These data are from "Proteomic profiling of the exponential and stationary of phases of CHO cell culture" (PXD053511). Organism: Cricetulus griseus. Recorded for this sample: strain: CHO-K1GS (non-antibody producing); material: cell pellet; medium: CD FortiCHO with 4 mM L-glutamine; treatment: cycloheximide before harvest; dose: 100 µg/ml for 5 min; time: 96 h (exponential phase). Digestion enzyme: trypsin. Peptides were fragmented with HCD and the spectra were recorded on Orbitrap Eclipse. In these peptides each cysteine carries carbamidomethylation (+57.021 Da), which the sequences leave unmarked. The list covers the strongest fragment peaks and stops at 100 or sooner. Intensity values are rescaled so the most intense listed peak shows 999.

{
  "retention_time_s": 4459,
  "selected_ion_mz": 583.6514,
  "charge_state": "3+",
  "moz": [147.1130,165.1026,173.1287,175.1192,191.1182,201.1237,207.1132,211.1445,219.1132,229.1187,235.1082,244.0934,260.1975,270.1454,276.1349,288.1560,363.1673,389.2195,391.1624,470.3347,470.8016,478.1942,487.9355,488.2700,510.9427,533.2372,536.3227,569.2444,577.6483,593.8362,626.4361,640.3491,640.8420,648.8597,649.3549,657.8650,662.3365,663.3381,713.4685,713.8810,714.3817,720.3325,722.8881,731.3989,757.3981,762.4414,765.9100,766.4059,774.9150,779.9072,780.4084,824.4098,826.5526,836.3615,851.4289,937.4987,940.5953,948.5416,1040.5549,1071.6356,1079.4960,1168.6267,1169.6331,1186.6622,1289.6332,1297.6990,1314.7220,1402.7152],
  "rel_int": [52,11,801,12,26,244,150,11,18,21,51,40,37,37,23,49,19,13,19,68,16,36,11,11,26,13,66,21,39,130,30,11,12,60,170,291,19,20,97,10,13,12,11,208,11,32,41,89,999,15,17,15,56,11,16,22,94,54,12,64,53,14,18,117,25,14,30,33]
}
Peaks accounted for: 147.1130 (y1), 173.1287 (a2), 201.1237 (b2), 207.1132 (int SF-CO), 211.1445 (int PL), 235.1082 (int SF), 244.0934 (int QD), 260.1975 (y2), 270.1454 (b3-H2O), 276.1349 (int FQ), 288.1560 (b3), 363.1673 (int SFQ), 391.1624 (int FQD), 470.3347 (y4), 470.8016 (y8^2+), 478.1942 (int SFQD), 487.9355 (y12^3+), 488.2700 (y12^3+ isotope), 536.3227 (y9^2+), 577.6483 (p-H2O^3+), 593.8362 (y10^2+), 626.4361 (y5), 648.8597 (y11-H2O^2+), 649.3549 (y11-NH3^2+), 657.8650 (y11^2+), 713.4685 (y6), 722.8881 (y12-NH3^2+), 731.3989 (y12^2+), 765.9100 (y13-H2O^2+), 766.4059 (y13-NH3^2+), 774.9150 (y13^2+), 826.5526 (y7), 940.5953 (y8), 1071.6356 (y9), 1169.6331 (y10-NH3), 1186.6622 (y10), 1297.6990 (y11-NH3), 1314.7220 (y11)
Peptide candidates:
#1 SLSFQDMNLSRPLLK [99%]
Mods: none
Elemental formula: C77H129N21O23S
Monoisotopic mass: 1747.9291 Da
Precursor mass error: +1.9 ppm
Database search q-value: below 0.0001
Protein: Probable ATP-dependent RNA helicase DDX27 (Ddx27, A0A8C2M796)
Position in protein: 210-224
Observed mass: 1747.932 Da
Order not shown by the fragments: S1-L2, P12-L13